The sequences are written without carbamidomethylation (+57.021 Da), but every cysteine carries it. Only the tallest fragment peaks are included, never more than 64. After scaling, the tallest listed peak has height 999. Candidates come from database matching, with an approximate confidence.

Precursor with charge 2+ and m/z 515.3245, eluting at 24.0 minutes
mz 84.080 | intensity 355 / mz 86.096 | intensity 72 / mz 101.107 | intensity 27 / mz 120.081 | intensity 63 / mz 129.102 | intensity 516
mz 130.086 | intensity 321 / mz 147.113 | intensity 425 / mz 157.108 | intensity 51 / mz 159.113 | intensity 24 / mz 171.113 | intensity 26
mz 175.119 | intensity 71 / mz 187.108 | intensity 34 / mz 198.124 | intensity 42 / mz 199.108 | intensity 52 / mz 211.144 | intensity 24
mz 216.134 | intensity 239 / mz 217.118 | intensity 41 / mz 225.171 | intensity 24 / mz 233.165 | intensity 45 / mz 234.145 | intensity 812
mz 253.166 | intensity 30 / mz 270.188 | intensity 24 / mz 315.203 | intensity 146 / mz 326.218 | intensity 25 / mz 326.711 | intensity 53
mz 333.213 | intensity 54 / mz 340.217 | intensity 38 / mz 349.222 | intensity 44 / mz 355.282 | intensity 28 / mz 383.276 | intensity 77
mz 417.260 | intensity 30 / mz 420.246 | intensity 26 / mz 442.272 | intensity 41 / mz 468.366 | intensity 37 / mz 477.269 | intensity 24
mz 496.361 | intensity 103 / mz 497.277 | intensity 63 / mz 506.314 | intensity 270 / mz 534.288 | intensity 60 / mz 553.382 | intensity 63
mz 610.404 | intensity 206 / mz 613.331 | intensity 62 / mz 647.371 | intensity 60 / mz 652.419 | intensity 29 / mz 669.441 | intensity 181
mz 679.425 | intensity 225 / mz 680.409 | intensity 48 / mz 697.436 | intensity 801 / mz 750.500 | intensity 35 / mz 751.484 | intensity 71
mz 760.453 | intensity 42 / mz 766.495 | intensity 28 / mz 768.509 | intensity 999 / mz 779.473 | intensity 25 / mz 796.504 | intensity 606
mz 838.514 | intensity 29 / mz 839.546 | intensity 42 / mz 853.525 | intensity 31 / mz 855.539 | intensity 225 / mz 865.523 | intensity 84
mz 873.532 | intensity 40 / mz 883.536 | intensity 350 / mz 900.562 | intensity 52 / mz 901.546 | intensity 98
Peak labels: y1 (147.113) | y2 (234.145) | y3 (333.213) | y4 (420.246) | y5 (477.269) | y6 (534.288) | y7 (647.371) | y8 (760.453) | b3 (383.276) | b4 (496.361) | b5 (553.382) | b6 (610.404) | b7 (697.436) | b7^2 (349.222) | b8 (796.504) | b9 (883.536) | b9^2 (442.272) | y1-H2O (129.102) | y1-NH3 (130.086) | y2-H2O (216.134) | y2-NH3 (217.118) | y3-H2O (315.203) | b2-NH3 (253.166) | b7-H2O (679.425) | b7-NH3 (680.409) | b7-H2O^2 (340.217) | b8-NH3 (779.473) | b9-H2O (865.523) | a3 (355.282) | a4 (468.366) | a7 (669.441) | a8 (768.509) | a9 (855.539) | int(SV-CO) (159.113) | int(LG) (171.113) | int(SV) (187.108) | immonium K-NH3 (84.080) | immonium L/I (86.096) | immonium K (101.107)
Best candidate: RLILGGSVSK, probability 99%
Chemical formula: C45H84N14O13
Mass error: +0.2 ppm
Intensity explained: 85%
Bonds covered: 8 of 9
Protein's organism: Pisum sativum
Measured neutral mass: 1028.634 Da
Order not shown by the fragments: R1-L2

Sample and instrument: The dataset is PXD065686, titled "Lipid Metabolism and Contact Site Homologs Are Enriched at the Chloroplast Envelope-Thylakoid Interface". Sample: Lathyrus oleraceus. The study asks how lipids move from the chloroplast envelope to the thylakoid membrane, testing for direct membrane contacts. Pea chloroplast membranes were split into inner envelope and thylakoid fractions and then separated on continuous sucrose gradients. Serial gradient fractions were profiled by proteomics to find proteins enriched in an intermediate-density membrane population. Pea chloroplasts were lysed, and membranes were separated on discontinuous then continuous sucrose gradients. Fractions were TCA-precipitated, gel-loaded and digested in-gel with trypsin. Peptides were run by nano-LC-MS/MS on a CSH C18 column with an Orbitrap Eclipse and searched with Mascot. Sample details: material: chloroplast membrane fraction; extract: sucrose gradient membrane fraction, in-gel tryptic digest. Protease for the digest: trypsin. Note that the instrument was Orbitrap Eclipse.